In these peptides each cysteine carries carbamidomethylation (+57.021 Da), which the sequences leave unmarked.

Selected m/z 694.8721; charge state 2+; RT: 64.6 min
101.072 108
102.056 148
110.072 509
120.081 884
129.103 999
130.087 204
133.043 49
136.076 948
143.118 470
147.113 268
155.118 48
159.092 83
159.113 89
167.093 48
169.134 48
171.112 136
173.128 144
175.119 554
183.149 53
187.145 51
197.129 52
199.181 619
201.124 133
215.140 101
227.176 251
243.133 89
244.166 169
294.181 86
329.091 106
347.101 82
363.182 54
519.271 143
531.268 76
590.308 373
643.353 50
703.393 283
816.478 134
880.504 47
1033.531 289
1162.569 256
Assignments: 102.056 [immonium E], 133.043 [immonium C(cam)], 175.119 [y1], 199.181 [a2], 227.176 [b2], 329.091 [internal EGC-H2O], 347.101 [internal EGC], 363.182 [y3], 519.271 [y5], 590.308 [y6], 703.393 [y7], 816.478 [y8], 1033.531 [y10], 1162.569 [y11]
Best match: LLEGCLIAGVGMR (high, 99%)
Monoisotopic mass: 1387.7316 Da | Intensity explained: 36% | Bonds covered: 8 of 12 | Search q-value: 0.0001 | Organism: Arabidopsis thaliana | Precursor neutral mass: 1387.730 Da

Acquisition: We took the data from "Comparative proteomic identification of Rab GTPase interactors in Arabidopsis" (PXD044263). Species sampled: Arabidopsis thaliana. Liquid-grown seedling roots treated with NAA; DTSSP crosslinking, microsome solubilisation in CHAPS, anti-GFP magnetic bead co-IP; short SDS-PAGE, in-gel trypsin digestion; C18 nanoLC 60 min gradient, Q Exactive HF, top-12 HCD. The sample: strain: Col-0; material: roots; treatment: naphthyl acetic acid; dose: 5 µM; time: 3 days after treatment (17 days growth); medium: 0.3x Murashige and Skoog, 1% sucrose, liquid; extract: anti-GFP co-immunoprecipitation of crosslinked microsomes. Enzyme: trypsin.